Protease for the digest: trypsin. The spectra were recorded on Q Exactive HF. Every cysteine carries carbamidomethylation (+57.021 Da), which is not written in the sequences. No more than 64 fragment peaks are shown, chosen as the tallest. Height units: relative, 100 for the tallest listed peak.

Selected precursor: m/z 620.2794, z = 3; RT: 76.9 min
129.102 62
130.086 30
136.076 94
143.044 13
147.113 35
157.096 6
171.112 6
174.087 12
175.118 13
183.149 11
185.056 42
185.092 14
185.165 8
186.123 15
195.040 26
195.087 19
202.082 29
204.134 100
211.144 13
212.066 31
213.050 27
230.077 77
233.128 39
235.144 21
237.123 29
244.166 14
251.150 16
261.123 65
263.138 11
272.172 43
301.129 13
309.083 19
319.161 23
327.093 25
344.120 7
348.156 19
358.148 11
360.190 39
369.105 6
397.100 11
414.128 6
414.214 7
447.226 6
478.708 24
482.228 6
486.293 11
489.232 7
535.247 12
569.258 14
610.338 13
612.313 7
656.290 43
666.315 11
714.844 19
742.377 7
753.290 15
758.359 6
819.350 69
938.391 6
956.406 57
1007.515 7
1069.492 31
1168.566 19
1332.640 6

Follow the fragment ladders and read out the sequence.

In neutral form, the 3+ precursor at m/z 620.2794 has a mass of 1857.816 Da.

Stepping through the y ions from the C-terminus, beginning from water plus a proton (19.018):
y1 147.113: +128.095 = K
y2 204.134: +57.021 = G
y3 319.161: +115.027 = D
y4 482.228: +163.067 = Y
y5 569.258: +87.030 = S
y6 656.290: +87.032 = S
y7 819.350: +163.060 = Y
y8 956.406: +137.056 = H
y9 1069.492: +113.086 = L/I
y10 1168.566: +99.074 = V
From the end of the y ladder to the whole peptide (MH+): 690.26 = a gap that this step does not resolve

Reading from the N-terminal end, the b series starts at a proton (1.007):
b2 230.077: +229.070 = a gap consistent with D + N
b3 344.120: +114.043 = N

Across the two ladders, b 344.120 to the complement of y 1168.566: 347.14 = a gap that this step does not resolve

These singly charged ions give only part of the sequence: <gap 229.070>N<gap 347.14>VLHYSSYDGK. L stands for leucine or isoleucine, which have the same mass.

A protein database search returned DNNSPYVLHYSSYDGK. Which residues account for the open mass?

229.070 Da is DN, whose residues add up to 229.070.
347.14 Da is SPY, whose residues add up to 347.148.
Calculated mass 1857.817 Da; observed 1857.816 Da.

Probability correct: 0.99
Peak assignments:
* 129.102 = y1-H2O
* 130.086 = y1-NH3
* 136.076 = Y immonium
* 147.113 = y1
* 157.096 = int SP-CO
* 185.092 = int SP
* 186.123 = y2-H2O
* 202.082 = a2
* 204.134 = y2
* 212.066 = b2-H2O
* 213.050 = b2-NH3
* 230.077 = b2
* 233.128 = int PY-CO
* 235.144 = int YV-CO
* 251.150 = int LH
* 261.123 = int PY
* 263.138 = int YV
* 301.129 = int HY
* 319.161 = y3
* 327.093 = b3-NH3
* 344.120 = b3
* 348.156 = int SPY
* 360.190 = int PYV
* 414.128 = b4-NH3
* 414.214 = int LHY
* 447.226 = int SPYV
* 478.708 = y8²⁺
* 482.228 = y4
* 535.247 = y9²⁺
* 569.258 = y5
* 610.338 = int PYVLH
* 656.290 = y6
* 666.315 = y11²⁺
* 714.844 = y12²⁺
* 758.359 = y13²⁺
* 819.350 = y7
* 938.391 = y8-H2O
* 956.406 = y8
* 1069.492 = y9
* 1168.566 = y10